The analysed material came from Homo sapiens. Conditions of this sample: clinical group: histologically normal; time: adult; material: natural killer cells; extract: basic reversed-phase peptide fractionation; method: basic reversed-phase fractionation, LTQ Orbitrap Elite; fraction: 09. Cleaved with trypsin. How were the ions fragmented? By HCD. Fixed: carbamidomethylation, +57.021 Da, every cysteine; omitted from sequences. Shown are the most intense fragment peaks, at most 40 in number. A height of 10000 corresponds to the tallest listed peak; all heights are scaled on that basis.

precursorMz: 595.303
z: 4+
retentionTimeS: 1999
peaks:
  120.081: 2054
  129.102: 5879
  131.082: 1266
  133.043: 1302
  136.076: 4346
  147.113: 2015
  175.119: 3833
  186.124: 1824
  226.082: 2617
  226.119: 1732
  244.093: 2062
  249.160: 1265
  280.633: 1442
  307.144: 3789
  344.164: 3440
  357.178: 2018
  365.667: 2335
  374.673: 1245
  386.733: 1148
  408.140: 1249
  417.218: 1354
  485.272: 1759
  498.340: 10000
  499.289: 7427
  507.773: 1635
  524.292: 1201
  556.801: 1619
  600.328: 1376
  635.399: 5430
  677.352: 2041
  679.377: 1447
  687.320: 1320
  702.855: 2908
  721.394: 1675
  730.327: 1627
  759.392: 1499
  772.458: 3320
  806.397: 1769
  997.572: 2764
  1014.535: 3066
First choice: [Carbamyl]-HLEHSTIIYEDPQHHPLLR
Confidence: 99%
Share of listed intensity explained: 53%; Source protein: DDB1- and CUL4-associated factor 7 (DCAF7, P61962); Location: 208-226; Organism: Homo sapiens; Residues the ladder does not order: H1-H4, S5-T6, Y9-E10, P12-Q13, P16-L18
Peak assignments: {"136.076": "imm. Y", "175.119": "y1", "226.119": "PQ internal", "280.633": "b4^2", "365.667": "b6-H2O^2", "374.673": "b6^2", "386.733": "y6^2", "408.140": "YED internal", "498.340": "y4", "499.289": "y8^2", "556.801": "y9^2", "635.399": "y5", "702.855": "y11^2", "730.327": "b6-H2O", "759.392": "y12^2", "772.458": "y6", "997.572": "y8"}